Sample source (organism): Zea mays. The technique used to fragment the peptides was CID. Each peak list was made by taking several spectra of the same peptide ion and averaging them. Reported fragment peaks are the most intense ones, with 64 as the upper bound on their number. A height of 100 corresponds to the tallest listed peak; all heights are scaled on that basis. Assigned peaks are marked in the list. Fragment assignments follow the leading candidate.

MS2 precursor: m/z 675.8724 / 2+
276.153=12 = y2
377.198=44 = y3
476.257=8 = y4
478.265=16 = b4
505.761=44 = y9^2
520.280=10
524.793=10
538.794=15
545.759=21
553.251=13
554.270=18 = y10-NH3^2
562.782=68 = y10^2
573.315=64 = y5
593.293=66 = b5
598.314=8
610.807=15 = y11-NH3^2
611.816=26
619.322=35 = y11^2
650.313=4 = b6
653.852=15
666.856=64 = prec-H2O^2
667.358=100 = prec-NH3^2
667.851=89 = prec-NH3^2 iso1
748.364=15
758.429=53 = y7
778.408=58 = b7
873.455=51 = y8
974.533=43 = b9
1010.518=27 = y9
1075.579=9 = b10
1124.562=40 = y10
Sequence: LLNHDGKPVTEK
How sure: 99%
Could also be: none close
Modified residues: none | Elemental formula: C59H99N17O19 | Explained intensity: 87% | Backbone bonds with an ion: 10 of 11